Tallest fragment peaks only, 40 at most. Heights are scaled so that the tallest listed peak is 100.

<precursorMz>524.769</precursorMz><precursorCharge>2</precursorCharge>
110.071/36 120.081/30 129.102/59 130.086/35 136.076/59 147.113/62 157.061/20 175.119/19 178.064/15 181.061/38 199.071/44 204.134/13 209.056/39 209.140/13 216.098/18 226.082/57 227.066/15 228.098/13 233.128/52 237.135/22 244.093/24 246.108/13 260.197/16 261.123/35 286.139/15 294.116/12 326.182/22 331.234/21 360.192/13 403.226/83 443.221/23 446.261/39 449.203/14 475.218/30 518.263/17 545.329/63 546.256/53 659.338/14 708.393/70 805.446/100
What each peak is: y1-H2O = 129.102 | y1-NH3 = 130.086 | imm Y = 136.076 | y1 = 147.113 | a2 = 216.098 | b2-H2O = 226.082 | b2-NH3 = 227.066 | int(PY-CO) = 233.128 | b2 = 244.093 | y2 = 260.197 | int(PY) = 261.123 | int(VDA) = 286.139 | y3 = 331.234 | int(PYV) = 360.192 | y7^2 = 403.226 | y4 = 446.261 | int(YVDA) = 449.203 | int(PYVD) = 475.218 | y5 = 545.329 | int(PYVDA) = 546.256 | int(PYVDAI) = 659.338 | y6 = 708.393 | y7 = 805.446
Suggested sequence: ENPYVDAIK
Certainty: 99%
Could also be: none
PTMs: none
Molecular formula: C47H73N11O16
Calculated mass: 1047.5237 Da
Matched intensity: 71%
Bonds covered: 7 of 8
Specificity: one end was not made by the enzyme
Stretches of unproven order: E1-N2

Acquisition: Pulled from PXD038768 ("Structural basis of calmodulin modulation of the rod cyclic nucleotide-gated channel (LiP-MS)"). Organism: Bos taurus. Conditions of this sample: material: rod outer segment membranes. Protease used: trypsin. Acquired on Orbitrap Exploris 480 with HCD.